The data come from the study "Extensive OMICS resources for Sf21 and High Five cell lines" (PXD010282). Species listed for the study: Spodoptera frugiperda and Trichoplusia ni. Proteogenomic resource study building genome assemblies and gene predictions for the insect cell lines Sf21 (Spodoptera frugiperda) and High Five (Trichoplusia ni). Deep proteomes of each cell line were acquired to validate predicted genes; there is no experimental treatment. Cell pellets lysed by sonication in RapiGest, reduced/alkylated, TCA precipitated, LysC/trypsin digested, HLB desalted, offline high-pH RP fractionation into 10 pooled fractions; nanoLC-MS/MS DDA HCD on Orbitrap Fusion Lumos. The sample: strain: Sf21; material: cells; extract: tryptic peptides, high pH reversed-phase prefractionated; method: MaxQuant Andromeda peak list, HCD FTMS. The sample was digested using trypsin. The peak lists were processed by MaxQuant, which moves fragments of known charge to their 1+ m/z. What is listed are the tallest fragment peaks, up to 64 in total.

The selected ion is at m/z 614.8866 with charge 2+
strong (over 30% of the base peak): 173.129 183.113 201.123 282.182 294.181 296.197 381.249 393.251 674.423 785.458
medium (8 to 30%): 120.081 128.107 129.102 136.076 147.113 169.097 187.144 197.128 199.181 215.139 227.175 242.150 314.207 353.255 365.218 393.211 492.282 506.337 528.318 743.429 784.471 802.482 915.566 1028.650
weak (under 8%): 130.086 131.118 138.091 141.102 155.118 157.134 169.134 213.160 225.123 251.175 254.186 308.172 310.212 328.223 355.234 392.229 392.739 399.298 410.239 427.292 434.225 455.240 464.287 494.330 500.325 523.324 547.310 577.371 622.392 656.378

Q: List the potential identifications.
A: VTILQPAIVFK
Est. probability: 99%

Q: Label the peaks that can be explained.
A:
147.113  y1 +K
294.181  y2 +F
393.251  y3 +V
506.337  y4 +I
577.371  y5 +A
674.423  y6 +P
802.482  y7 +Q
915.566  y8 +L
1028.650  y9 +I
201.123  b2 +VT
314.207  b3 +I
427.292  b4 +L
129.102  y1-H2O
130.086  y1-NH3
785.458  y7-NH3
183.113  b2-H2O
296.197  b3-H2O
173.129  a2
399.298  a4
141.102  int(PA-CO)
169.097  int(PA)
187.144  int(TI-CO)
197.128  int(TI-H2O)
199.181  int(IL-CO)
213.160  int(IV)
215.139  int(TI)
227.175  int(IL)
242.150  int(LQ)
282.182  int(PAI)
310.212  int(TIL-H2O)
328.223  int(TIL)
355.234  int(ILQ)
381.249  int(PAIV)
410.239  int(LQPA)
528.318  int(PAIVF)
120.081  immonium F